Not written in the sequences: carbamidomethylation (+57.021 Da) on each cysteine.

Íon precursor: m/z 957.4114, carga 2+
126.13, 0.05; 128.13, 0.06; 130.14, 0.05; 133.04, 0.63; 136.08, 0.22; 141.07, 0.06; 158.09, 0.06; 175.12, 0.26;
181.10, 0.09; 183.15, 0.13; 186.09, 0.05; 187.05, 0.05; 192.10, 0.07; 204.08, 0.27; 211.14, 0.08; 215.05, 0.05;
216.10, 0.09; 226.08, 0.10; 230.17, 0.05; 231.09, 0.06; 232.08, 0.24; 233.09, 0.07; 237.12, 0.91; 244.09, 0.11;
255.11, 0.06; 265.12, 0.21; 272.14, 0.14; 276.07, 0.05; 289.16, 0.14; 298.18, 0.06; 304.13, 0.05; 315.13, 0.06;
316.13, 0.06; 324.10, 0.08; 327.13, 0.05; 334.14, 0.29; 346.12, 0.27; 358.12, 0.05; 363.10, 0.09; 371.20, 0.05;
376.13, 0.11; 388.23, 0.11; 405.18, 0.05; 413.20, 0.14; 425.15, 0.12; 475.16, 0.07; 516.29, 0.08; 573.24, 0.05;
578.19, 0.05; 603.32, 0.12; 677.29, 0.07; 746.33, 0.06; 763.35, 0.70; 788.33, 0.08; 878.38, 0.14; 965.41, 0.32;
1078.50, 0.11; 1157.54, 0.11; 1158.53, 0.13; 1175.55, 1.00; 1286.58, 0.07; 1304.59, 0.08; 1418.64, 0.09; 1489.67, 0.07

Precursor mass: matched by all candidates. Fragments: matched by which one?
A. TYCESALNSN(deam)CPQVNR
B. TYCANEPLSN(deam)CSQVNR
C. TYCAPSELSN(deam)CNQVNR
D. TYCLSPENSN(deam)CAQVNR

B: TYCANEPLSN(deam)CSQVNR. The b and y ions that match come to 7 for A, 15 for B, 8 for C and 8 for D.

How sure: secure
Matched peaks: y1+ +R at 175.12, y2+ +N at 289.16, y3+ +V at 388.23, y4+ +Q at 516.29, y5+ +S at 603.32, y6+ +C at 763.35, y7+ +N(deam) at 878.38, y8+ +S at 965.41, y9+ +L at 1078.50, y10+ +P at 1175.55, y11+ +E at 1304.59, y12+ +N at 1418.64, y13+ +A at 1489.67, b2+ +TY at 265.12, b3+ +C at 425.15, y1-NH3+ at 158.09, y2-NH3+ at 272.14, y3-NH3+ at 371.20, y6-NH3+ at 746.33, y10-H2O+ at 1157.54, y10-NH3+ at 1158.53, y11-H2O+ at 1286.58, a2+ at 237.12, int PL-CO at 183.15, int AN at 186.09, int CA-CO at 204.08, int PL at 211.14, int SQ at 216.10, int NE-H2O at 226.08, int CA at 232.08, int NE at 244.09, int N(deam)C at 276.07, int PLS at 298.18, int ANE at 315.13, int YC at 324.10, int CAN at 346.12, int CSQ-H2O at 358.12, int SN(deam)C at 363.10, int CSQ at 376.13, int PLSN(deam) at 413.20, int CANE at 475.16, int PLSN(deam)C at 573.24, C(cam) immonium at 133.04, Y immonium at 136.08